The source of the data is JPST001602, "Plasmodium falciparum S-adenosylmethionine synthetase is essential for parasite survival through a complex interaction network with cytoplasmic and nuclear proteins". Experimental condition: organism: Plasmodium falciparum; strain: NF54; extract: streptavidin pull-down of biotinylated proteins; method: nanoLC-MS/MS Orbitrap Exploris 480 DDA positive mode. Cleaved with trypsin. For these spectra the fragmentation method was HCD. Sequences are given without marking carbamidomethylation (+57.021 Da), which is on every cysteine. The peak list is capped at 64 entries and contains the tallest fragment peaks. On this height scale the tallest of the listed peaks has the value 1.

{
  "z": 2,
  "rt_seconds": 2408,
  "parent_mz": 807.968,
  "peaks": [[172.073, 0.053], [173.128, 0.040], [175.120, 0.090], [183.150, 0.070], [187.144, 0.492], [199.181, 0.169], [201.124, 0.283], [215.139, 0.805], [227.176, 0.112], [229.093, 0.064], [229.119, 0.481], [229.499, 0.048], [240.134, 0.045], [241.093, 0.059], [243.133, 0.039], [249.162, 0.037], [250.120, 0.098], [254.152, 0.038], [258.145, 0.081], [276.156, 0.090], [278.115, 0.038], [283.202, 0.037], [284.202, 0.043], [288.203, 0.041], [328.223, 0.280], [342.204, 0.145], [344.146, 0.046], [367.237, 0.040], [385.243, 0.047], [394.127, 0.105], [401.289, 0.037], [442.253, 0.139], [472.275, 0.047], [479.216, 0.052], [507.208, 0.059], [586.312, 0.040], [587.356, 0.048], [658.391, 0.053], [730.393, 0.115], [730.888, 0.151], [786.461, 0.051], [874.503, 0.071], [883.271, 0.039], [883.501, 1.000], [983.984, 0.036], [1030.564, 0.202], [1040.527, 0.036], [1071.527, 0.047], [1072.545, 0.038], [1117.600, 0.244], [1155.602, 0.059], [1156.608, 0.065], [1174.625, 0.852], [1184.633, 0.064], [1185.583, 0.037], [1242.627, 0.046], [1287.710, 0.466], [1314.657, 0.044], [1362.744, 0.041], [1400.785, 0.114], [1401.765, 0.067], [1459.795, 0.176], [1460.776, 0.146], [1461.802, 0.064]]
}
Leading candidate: TLILGSFPQAGEILR [99%]
Chemical formula: C74H123N19O21; Monoisotopic mass: 1613.9141 Da; Intensity explained: 61%; Cleavages seen: 11 of 14; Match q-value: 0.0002
Fragment matches: 175.120 = y1 | 187.144 = a2 | 199.181 = internal LI-CO | 215.139 = b2 | 227.176 = internal LI | 240.134 = internal LGS-H2O | 243.133 = internal EI | 258.145 = internal LGS | 288.203 = y2 | 328.223 = b3 | 401.289 = y3 | 442.253 = y8²⁺ | 587.356 = y5 | 658.391 = y6 | 883.501 = y8 | 1030.564 = y9 | 1117.600 = y10 | 1156.608 = y11-H2O | 1174.625 = y11 | 1287.710 = y12 | 1400.785 = y13